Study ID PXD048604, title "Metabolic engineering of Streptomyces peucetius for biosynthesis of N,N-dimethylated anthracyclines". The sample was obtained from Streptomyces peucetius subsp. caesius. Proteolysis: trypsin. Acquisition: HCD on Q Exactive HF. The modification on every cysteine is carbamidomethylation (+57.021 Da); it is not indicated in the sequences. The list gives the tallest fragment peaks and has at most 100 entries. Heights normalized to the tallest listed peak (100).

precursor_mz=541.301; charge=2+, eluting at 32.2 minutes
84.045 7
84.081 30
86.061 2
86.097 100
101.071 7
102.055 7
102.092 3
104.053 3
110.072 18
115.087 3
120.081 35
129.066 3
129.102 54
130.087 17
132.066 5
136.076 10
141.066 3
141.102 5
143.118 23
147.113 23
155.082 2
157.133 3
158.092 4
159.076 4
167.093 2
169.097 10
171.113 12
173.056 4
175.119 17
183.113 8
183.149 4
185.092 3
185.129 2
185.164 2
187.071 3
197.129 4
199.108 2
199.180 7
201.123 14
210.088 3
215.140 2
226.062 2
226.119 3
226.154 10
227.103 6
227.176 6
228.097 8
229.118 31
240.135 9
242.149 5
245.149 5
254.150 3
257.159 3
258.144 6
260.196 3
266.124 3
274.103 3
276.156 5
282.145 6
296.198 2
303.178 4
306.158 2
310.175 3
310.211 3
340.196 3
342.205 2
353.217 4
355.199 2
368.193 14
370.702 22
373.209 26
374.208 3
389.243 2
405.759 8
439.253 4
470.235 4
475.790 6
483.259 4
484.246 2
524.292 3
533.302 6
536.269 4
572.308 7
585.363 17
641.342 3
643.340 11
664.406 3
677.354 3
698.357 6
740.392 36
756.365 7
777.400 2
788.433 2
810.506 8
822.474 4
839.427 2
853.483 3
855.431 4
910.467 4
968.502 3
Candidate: IDLPAAQPEK
Conf.: 0.99
Mods: none
Molecular formula: C48H80N12O16
Calculated mass: 1080.5815 Da
Intensity explained: 54%
Bond coverage: 8 of 9
Organism: Streptomyces peucetius
Precursor neutral mass: 1080.587 Da
Order not fixed by the main ion series: A6-Q7
Peak annotations: {"Imm-E-H2O": 84.045, "Imm-K-NH3": 84.081, "Imm-L/I": 86.097, "Imm-Q": 101.071, "Imm-E": 102.055, "y1-H2O": 129.102, "y1-NH3": 130.087, "y1": 147.113, "a2": 201.123, "b2": 229.118, "int(PAA)": 240.135, "y2-H2O": 258.144, "y2": 276.156, "b3": 342.205, "int(LPAA)": 353.217, "y3-H2O": 355.199, "int(PAAQ)": 368.193, "y7^2+": 370.702, "y3": 373.209, "b4": 439.253, "y4-H2O": 483.259, "y4-NH3": 484.246, "y5": 572.308, "y6": 643.340, "y7": 740.392, "b8-H2O": 788.433, "y8": 853.483, "y9": 968.502}